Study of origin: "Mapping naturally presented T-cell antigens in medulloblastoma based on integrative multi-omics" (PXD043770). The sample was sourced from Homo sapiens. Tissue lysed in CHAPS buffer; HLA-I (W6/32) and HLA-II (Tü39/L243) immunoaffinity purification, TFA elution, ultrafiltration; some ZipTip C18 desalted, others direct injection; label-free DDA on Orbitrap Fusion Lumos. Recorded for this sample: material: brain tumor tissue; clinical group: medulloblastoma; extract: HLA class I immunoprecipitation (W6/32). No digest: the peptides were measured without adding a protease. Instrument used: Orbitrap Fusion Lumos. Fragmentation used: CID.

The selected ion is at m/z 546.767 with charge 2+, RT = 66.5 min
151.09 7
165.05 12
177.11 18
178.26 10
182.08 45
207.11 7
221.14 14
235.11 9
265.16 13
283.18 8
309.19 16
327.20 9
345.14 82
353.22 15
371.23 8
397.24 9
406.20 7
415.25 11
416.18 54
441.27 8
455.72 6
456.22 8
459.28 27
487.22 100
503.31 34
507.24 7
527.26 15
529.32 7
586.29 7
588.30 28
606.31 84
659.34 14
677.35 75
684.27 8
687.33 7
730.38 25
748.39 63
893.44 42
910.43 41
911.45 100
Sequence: YLETVAAYY
Estimated confidence: 0.99
Close rivals: none close
Explained intensity: 71%; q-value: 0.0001; Source protein: Interleukin-32 (IL32, P24001); Residues: 100-108; Precursor neutral mass: 1091.519 Da
Annotation:
151.09 7 unassigned
165.05 12 unassigned
177.11 18 unassigned
178.26 10 unassigned
182.08 45 y1
207.11 7 internal-AY-CO
221.14 14 unassigned
235.11 9 internal-AY
265.16 13 unassigned
283.18 8 unassigned
309.19 16 unassigned
327.20 9 unassigned
345.14 82 y2
353.22 15 unassigned
371.23 8 unassigned
397.24 9 unassigned
406.20 7 b3
415.25 11 unassigned
416.18 54 y3
441.27 8 unassigned
455.72 6 unassigned
456.22 8 unassigned
459.28 27 unassigned
487.22 100 y4
503.31 34 unassigned
507.24 7 b4
527.26 15 unassigned
529.32 7 unassigned
586.29 7 y5
588.30 28 b5-H2O
606.31 84 b5
659.34 14 b6-H2O
677.35 75 b6
684.27 8 unassigned
687.33 7 y6
730.38 25 b7-H2O
748.39 63 b7
893.44 42 b8-H2O
910.43 41 unassigned
911.45 100 b8